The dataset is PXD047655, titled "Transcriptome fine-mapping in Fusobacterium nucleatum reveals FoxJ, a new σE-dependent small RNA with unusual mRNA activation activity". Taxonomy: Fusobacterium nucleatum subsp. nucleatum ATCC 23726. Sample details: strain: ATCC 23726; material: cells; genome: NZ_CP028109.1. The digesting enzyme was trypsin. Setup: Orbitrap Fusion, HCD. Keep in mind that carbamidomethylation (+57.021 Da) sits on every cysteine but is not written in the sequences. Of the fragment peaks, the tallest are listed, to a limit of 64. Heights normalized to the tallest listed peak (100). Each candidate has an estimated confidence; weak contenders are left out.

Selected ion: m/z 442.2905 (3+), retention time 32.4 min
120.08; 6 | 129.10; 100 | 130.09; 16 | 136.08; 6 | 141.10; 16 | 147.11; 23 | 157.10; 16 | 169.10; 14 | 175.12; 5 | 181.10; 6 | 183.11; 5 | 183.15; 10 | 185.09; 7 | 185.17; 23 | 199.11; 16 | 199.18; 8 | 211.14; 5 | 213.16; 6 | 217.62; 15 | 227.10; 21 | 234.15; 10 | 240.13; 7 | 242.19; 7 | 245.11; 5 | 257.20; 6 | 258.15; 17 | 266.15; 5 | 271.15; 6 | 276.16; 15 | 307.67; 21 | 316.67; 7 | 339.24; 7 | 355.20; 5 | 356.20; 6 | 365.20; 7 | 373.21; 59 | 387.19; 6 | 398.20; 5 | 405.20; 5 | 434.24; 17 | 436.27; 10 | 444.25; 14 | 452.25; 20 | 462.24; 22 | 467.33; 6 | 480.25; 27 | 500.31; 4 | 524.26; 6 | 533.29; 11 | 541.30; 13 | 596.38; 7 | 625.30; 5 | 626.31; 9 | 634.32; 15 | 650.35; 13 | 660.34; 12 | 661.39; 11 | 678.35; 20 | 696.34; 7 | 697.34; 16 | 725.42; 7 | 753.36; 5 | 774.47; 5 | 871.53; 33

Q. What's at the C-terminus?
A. Residue: lysine (K).

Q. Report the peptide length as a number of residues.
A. Peptide length = 11 residues.

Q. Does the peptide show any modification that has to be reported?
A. The answer is no.

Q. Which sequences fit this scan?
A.
1. VLLKPIKKEEK | near certain, 99%

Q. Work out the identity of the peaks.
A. 147.11: y1; 276.16: y2; 405.20: y3; 533.29: y4; 661.39: y5; 774.47: y6; 871.53: y7; 436.27: y7^2; 500.31: y8^2; 213.16: b2; 129.10: y1-H2O; 130.09: y1-NH3; 258.15: y2-H2O; 387.19: y3-H2O; 185.17: a2; 339.24: internal LKP; 467.33: internal KPIK; 596.38: internal PIKKE; 725.42: internal PIKKEE

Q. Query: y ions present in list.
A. y1, y2, y3, y4, y5, y6, y7 and y8.